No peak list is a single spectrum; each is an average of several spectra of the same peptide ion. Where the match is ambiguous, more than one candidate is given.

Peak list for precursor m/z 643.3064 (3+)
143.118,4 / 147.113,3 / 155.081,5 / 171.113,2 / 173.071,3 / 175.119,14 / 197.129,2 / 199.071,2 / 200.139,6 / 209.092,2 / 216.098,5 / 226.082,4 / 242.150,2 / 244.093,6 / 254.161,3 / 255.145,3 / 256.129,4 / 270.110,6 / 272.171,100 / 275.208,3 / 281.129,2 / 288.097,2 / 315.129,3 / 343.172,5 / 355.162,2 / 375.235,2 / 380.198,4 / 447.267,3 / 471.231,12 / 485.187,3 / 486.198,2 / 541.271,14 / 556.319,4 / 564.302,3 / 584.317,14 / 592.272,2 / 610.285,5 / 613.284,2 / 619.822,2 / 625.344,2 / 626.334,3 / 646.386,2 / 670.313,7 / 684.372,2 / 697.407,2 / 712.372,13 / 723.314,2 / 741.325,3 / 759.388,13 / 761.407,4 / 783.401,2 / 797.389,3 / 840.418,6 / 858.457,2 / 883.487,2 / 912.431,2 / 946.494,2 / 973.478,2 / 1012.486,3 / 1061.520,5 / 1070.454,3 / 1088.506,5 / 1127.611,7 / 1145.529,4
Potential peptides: {"NEANN[Deamidated]QEPFWLHSGKR": "55%", "NEAN[Deamidated]NQEPFWLHSGKR": "40%"}
The fragments leave the site open.
Protein match: Inorganic triphosphatase (ygiF, P30871)
Residues: 418-433
Taxon: Escherichia coli
Fragment annotation for the first candidate:
  175.119 y1
  1127.611 y9
  244.093 b2
  216.098 a2
  226.082 b2-H2O
  447.267 y4
  741.325 b12++
  315.129 b3
  883.487 y7
  697.407 y6
  619.822 y10-H2O++
Probable co-eluting peptide: PGTPAADMVDDVPEEEKK, 3+, precursor 643.30. Ions: y1 147.113, b2 155.081, b3 256.129, y2 275.208, b7 610.285, y6 759.388, y7 858.457, y8 973.478, b11 1070.454, y9 1088.506

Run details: Sampled organism(s): Escherichia coli. Fragmentation = HCD.